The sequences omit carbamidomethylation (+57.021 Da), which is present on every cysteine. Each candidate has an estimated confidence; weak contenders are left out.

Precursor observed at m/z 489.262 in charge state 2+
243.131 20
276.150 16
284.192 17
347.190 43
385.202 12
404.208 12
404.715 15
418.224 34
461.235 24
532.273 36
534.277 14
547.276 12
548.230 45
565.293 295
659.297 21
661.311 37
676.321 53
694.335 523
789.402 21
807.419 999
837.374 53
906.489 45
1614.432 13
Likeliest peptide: AVLEFAAEK
Match probability: 0.99
Modifications: none; Chemical formula: C45H72N10O14; Calculated monoisotopic mass: 976.5229 Da; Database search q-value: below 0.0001; Protein match: Glutamate pyruvate transaminase (PDIGIT_LOCUS4689, A0A9W4U9Q5); Location: 250-258; Organism: Periconia digitata; Observed mass: 976.509 Da
Annotated peaks:
243.131 20 int(LE)
276.150 16 y2
284.192 17 b3
347.190 43 y3
385.202 12 ?
404.208 12 y7 2+
404.715 15 ?
418.224 34 y4
461.235 24 int(LEFA)
532.273 36 ?
534.277 14 ?
547.276 12 y5-H2O
548.230 45 ?
565.293 295 y5
659.297 21 ?
661.311 37 ?
676.321 53 y6-H2O
694.335 523 y6
789.402 21 y7-H2O
807.419 999 y7
837.374 53 ?
906.489 45 y8
1614.432 13 ?

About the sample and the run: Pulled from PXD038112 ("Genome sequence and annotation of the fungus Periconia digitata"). Species of origin: Periconia digitata. Experimental condition: strain: Y3 (CNCM I-4278); material: mycelium. Digestion of the proteins employed trypsin. Spectra from timsTOF Pro.